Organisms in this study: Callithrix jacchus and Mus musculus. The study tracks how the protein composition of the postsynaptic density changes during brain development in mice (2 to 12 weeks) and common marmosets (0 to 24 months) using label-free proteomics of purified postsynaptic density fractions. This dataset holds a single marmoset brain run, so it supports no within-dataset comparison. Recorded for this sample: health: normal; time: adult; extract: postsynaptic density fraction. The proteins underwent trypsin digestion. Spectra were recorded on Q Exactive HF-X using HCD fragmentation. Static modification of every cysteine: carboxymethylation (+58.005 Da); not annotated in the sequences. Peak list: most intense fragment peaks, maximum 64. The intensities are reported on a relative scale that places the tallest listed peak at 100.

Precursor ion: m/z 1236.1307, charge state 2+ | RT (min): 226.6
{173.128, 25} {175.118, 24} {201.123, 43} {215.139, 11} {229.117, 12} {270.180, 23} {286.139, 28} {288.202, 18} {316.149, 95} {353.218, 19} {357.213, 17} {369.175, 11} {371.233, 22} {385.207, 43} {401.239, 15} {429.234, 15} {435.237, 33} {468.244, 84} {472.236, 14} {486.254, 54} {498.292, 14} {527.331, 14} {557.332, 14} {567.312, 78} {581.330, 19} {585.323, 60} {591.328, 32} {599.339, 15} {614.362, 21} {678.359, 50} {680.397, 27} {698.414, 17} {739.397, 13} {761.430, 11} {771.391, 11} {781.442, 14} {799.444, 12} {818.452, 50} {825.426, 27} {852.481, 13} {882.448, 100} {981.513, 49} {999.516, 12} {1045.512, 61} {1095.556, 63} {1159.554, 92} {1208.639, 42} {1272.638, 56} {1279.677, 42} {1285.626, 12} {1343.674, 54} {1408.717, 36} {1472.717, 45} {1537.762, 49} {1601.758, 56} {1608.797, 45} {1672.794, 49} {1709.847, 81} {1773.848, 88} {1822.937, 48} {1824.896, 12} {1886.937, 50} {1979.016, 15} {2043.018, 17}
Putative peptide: TVDIGVITAEEALNYGFSGVM(ox)LR (prob. 0.99)
Calculated monoisotopic mass: 2470.2414 Da
Cleavages seen: 20 of 22
Organism: Callithrix jacchus
Measured neutral mass: 2470.247 Da
Marked peaks: 173.128 = a2, 175.118 = y1, 201.123 = b2, 215.139 = int(IT), 229.117 = int(DI), 270.180 = int(IGV), 286.139 = int(DIG), 288.202 = y2, 316.149 = b3, 385.207 = int(VDIG), 401.239 = a4, 429.234 = b4, 435.237 = y3, 468.244 = b5-H2O, 486.254 = b5, 527.331 = y5-CH4SO, 567.312 = b6-H2O, 585.323 = b6, 591.328 = y5, 614.362 = y6-CH4SO, 678.359 = y6, 680.397 = b7-H2O, 761.430 = y7-CH4SO, 781.442 = b8-H2O, 818.452 = y8-CH4SO, 825.426 = y7, 852.481 = b9-H2O, 882.448 = y8, 981.513 = y9-CH4SO, 1045.512 = y9, 1095.556 = y10-CH4SO, 1159.554 = y10, 1208.639 = y11-CH4SO, 1272.638 = y11, 1279.677 = y12-CH4SO, 1343.674 = y12, 1408.717 = b14-H2O, 1472.717 = y13, 1537.762 = y14-CH4SO, 1601.758 = y14, 1608.797 = y15-CH4SO, 1672.794 = y15, 1709.847 = y16-CH4SO, 1773.848 = y16, 1822.937 = y17-CH4SO, 1886.937 = y17, 1979.016 = y19-CH4SO, 2043.018 = y19